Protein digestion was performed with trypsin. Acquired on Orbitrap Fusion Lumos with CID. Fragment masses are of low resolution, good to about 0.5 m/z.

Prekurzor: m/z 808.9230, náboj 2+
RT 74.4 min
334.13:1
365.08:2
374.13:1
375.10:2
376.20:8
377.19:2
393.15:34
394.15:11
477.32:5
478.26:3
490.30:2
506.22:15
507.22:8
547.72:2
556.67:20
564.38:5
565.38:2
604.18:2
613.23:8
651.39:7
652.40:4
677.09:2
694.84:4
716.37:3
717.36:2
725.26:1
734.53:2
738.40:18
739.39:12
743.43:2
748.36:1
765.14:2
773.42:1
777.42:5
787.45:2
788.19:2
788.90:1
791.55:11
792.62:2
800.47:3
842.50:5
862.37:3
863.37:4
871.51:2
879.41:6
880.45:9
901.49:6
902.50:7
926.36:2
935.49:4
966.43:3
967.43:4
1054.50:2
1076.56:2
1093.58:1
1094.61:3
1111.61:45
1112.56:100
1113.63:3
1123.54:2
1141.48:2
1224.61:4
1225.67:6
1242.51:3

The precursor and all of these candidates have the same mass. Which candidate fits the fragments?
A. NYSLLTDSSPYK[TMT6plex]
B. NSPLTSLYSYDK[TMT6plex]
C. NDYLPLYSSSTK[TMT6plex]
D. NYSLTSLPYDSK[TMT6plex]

Choice C, NDYLPLYSSSTK[TMT6plex]. b and y ions matched to peaks: 3 for A, 1 for B, 16 for C and 3 for D.

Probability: 0.99
Identified fragments: 477.32 y2+, 564.38 y3+, 651.39 y4+, 738.40 y5+, 901.49 y6+, 1111.61 y8+, 556.67 y8++, 393.15 b3+, 506.22 b4+, 716.37 b6+, 879.41 b7+, 966.43 b8+, 1094.61 y8-NH3+, 375.10 b3-H2O+, 862.37 b7-NH3+, 1112.56 a10+, 394.15 b3+ iso1